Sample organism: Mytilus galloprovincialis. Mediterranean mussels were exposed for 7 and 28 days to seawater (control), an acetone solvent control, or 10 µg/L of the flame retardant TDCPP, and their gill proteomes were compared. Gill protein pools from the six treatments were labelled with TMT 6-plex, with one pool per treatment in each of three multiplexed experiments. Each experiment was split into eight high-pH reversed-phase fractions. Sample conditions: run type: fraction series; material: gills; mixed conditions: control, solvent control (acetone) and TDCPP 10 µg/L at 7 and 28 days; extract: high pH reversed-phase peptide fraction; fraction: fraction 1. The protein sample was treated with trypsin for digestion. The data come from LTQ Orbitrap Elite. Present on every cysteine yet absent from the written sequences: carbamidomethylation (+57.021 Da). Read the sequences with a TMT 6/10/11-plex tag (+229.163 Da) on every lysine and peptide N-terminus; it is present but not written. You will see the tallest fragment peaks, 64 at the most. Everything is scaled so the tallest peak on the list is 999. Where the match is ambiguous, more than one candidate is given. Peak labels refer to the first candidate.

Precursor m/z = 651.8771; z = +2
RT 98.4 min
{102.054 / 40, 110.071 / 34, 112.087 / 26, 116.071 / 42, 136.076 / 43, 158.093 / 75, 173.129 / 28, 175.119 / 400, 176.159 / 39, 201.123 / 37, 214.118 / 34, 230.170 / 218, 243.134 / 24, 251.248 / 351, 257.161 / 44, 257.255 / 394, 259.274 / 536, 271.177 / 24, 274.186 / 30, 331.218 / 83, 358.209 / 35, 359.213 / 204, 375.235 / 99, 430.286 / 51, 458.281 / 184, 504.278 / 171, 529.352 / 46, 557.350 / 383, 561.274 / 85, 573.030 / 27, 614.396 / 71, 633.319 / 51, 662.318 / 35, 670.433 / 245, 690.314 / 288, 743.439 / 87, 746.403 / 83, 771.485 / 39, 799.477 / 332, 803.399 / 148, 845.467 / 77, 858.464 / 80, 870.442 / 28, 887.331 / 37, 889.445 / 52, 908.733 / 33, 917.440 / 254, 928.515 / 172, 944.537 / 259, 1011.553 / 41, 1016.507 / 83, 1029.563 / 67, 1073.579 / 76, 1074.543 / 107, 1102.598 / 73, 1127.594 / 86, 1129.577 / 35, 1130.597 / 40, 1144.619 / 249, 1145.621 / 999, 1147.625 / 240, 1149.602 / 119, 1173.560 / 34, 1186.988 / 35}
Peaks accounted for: {"175.12": "y1", "274.19": "y2", "375.24": "y3", "504.28": "y4", "633.32": "y5", "746.40": "y6", "845.47": "y7", "944.54": "y8", "359.21": "b1", "458.28": "b2", "557.35": "b3", "670.43": "b4", "799.48": "b5", "928.52": "b6", "1029.56": "b7", "158.09": "y1-NH3", "257.16": "y2-NH3", "358.21": "y3-NH3", "1011.55": "b7-H2O", "331.22": "a1", "430.29": "a2", "529.35": "a3", "771.49": "a5", "102.05": "imm(E)", "112.09": "imm(R-NH3)", "230.17": "whole tag"}
Potential peptides: {"EVVIEETVR": "99%"}
Modified residues: only the fixed ones; Formula: C54[13C]4H100N13[15N]O19; Monoisotopic mass: 1301.7394 Da; Mass error: +0.2 ppm; Explained intensity: 41%; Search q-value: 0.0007; Precursor neutral mass: 1301.740 Da; Order not fixed by the main ion series: none
Likely co-fragmented peptide: SEDEINVLR (2+, m/z 652.36): b3 561.27, y5 614.40, b4 690.31, y6 743.44, b5 803.40, y7 858.46, b6 917.44, b7 1016.51